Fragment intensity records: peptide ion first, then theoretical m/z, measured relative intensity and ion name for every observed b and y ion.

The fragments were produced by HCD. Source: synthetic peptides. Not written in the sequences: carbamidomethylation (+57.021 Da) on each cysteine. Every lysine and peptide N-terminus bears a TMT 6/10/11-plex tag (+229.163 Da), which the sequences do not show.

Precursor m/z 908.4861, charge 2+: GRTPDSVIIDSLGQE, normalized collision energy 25
276.119	60	y(2)
333.140	70	y(3)
443.293	20	b(2)
446.225	40	y(4)
471.764	10	b(7) 2+
528.306	70	b(8) 2+
533.257	100	y(5)
544.340	30	b(3)
584.848	120	b(9) 2+
642.361	999	b(10) 2+
648.284	50	y(6)
685.878	180	b(11) 2+
742.420	290	b(12) 2+
756.420	260	b(5)
761.368	50	y(7)
770.930	160	b(13) 2+
834.960	539	b(14) 2+
843.452	10	b(6)
874.452	30	y(8)
942.521	50	b(7)
1055.605	60	b(8)
1060.552	50	y(10)
1168.689	60	b(9)
1283.716	70	b(10)
1370.748	20	b(11)
1483.832	20	b(12)

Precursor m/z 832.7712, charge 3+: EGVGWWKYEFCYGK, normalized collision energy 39
359.213	999	b(1)
376.276	969	y(1)
416.234	809	b(2)
433.297	929	y(2)
515.303	639	b(3)
572.324	709	b(4)
596.361	549	y(3)
651.374	609	b(7) 2+
732.906	290	b(8) 2+
756.391	539	y(4)
758.403	500	b(5)
776.915	150	y(8) 2+
797.427	490	b(9) 2+
869.955	190	y(9) 2+
870.961	150	b(10) 2+
903.460	490	y(5)
944.483	220	b(6)
950.976	130	b(11) 2+
962.995	50	y(10) 2+
991.505	170	y(11) 2+
1032.502	370	y(6)
1069.550	120	y(13) 2+
1195.566	350	y(7)
1301.741	50	b(7)

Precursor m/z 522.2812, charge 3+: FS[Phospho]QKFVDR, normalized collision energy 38
175.119	999	y(1)
290.146	60	y(2)
377.239	100	b(1)
389.214	50	y(3)
447.274	110	y(5) 2+
511.303	250	y(6) 2+
515.280	100	b(4) 2+
536.283	80	y(4)
544.237	10	b(2)
588.815	70	b(5) 2+
638.349	70	b(6) 2+
695.862	100	b(7) 2+

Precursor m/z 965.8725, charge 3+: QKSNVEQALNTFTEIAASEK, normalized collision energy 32
120.081	28	imm. F
358.229	28	b(1)
376.276	416	y(1)
458.784	28	b(4) 2+
505.318	139	y(2)
508.319	55	b(5) 2+
572.840	250	b(6) 2+
592.350	444	y(3)
636.869	555	b(7) 2+
663.387	611	y(4)
672.388	999	b(8) 2+
728.930	638	b(9) 2+
734.425	777	y(5)
785.951	638	b(10) 2+
836.475	472	b(11) 2+
847.509	278	y(6)
910.009	194	b(12) 2+
960.533	555	b(13) 2+
976.551	194	y(7)
1015.630	55	b(5)
1025.054	333	b(14) 2+
1077.599	305	y(8)
1081.597	166	b(15) 2+
1117.115	111	b(16) 2+
1144.673	83	b(6)
1152.634	28	b(17) 2+
1224.667	194	y(9)
1272.731	28	b(7)
1325.715	83	y(10)
1343.768	83	b(8)
1439.758	83	y(11)
1456.852	55	b(9)

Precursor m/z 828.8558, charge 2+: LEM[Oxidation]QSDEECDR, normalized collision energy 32
175.119	929	y(1)
290.146	60	y(2)
343.254	400	b(1)
450.177	260	y(3)
472.297	509	b(2)
579.219	340	y(4)
619.332	60	b(3)
708.262	999	y(5)
747.391	100	b(4)
823.289	90	y(6)
834.423	70	b(5)
910.321	170	y(7)
949.450	420	b(6)
1038.379	160	y(8)
1078.492	180	b(7)
1185.415	120	y(9)
1207.535	160	b(8)
1314.457	150	y(10)
1367.566	50	b(9)
1482.593	260	b(10)

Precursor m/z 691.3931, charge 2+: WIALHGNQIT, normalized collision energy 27
416.250	20	b(1)
425.760	30	b(5) 2+
454.271	30	b(6) 2+
511.293	150	b(7) 2+
529.334	30	b(2)
532.273	10	y(5)
575.322	999	b(8) 2+
600.371	60	b(3)
631.864	769	b(9) 2+
669.331	60	y(6)
713.455	160	b(4)
782.416	10	y(7)
850.514	120	b(5)
853.453	10	y(8)
907.535	30	b(6)
966.537	10	y(9)
1021.578	30	b(7)

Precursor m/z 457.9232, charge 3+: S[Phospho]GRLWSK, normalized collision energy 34
232.158	30	y(2) 2+
305.649	729	b(3) 2+
325.197	30	y(3) 2+
362.191	140	b(4) 2+
376.276	350	y(1)
397.169	100	b(1)
455.231	60	b(5) 2+
459.790	60	y(5) 2+
463.308	999	y(2)
488.301	340	y(6) 2+
498.747	20	b(6) 2+
649.387	350	y(3)
762.471	190	y(4)

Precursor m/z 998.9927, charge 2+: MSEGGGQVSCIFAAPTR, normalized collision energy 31
361.211	999	b(1)
373.219	500	y(3)
448.243	500	b(2)
577.285	999	b(3)
876.408	999	b(7)
975.477	999	b(8)
1022.509	500	y(9)
1420.700	999	y(14)
1636.775	999	y(16)